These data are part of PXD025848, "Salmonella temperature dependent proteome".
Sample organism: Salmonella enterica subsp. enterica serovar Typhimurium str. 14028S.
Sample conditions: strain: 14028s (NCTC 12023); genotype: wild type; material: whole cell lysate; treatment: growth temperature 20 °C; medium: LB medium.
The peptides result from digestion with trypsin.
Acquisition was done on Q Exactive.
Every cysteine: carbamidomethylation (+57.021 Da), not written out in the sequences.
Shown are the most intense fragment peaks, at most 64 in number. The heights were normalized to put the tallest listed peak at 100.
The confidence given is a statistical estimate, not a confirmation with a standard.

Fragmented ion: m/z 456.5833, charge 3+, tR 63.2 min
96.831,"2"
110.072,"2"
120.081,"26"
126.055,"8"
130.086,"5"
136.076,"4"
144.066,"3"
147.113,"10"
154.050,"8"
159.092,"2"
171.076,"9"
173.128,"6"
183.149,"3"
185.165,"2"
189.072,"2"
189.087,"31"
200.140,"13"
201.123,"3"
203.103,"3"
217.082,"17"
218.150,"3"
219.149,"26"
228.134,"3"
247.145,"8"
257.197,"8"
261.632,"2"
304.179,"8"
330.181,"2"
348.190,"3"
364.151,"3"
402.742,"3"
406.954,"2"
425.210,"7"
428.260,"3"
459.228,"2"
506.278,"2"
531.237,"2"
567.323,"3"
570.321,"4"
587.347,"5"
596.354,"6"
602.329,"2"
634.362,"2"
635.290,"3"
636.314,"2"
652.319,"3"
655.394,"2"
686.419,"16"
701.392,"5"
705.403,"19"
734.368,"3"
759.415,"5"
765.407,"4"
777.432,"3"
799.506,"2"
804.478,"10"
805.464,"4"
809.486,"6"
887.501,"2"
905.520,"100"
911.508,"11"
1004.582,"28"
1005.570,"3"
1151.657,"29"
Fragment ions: 147.11 (y1+ +K), 218.15 (y2+ +A), 634.36 (y5+ +RPY), 705.40 (y6+ +A), 804.48 (y7+ +V), 402.74 (y7++), 905.52 (y8+ +T), 1004.58 (y9+ +V), 1151.66 (y10+ +F), 217.08 (b2+ +SE), 364.15 (b3+ +F), 734.37 (b7+), 130.09 (y1-NH3+), 200.14 (y2-H2O+), 201.12 (y2-NH3+), 887.50 (y8-H2O+), 567.32 (y10-H2O++), 189.09 (a2+), 219.15 (int FV-CO), 247.15 (int FV), 330.18 (int FVT-H2O), 348.19 (int FVT), 428.26 (int TVAR), 120.08 (imm F), 136.08 (imm Y)
Best hit: SEFVTVARPYAK, 0.99
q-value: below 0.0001; Neutral mass: 1366.728 Da; Stretches of unproven order: S1-E2, R8-Y10